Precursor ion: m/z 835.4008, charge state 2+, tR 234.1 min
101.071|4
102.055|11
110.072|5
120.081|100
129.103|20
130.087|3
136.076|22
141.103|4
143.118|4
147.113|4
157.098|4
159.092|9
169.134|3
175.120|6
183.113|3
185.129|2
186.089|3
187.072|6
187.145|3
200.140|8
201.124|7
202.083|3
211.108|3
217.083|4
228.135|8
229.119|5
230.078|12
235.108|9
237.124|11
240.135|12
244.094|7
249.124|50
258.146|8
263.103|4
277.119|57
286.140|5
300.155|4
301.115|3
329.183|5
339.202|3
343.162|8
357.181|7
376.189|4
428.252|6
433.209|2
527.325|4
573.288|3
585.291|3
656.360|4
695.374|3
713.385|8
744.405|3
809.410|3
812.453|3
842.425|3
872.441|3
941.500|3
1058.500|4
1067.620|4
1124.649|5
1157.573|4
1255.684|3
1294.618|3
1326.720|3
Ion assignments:
237.124  y_2 +FA
809.410  y_7
1294.618  y_12
277.119  b_2 +FE
376.189  b_3 +V
433.209  b_4 +G
249.124  a_2
129.103  int. VG-CO
157.098  int. VG
187.072  int. GE
201.124  int. EV-CO
211.108  int. EV-H2O
217.083  int. TD
229.119  int. EV
235.108  int. DF-CO
240.135  int. EK-H2O
244.094  int. GEG
258.146  int. EK
263.103  int. DF
286.140  int. EVG
300.155  int. EGI
343.162  int. VGEG
357.181  int. GEGI
428.252  int. GIEK
102.055  immonium E
120.081  immonium F
Likeliest peptide: FEVGEGIEKVETDFA (40%)

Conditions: Conditions of this sample: organism: human gut metagenome; material: feces; clinical group: healthy. The enzyme used for digestion was trypsin. Run on orbitrap, fragmented with HCD.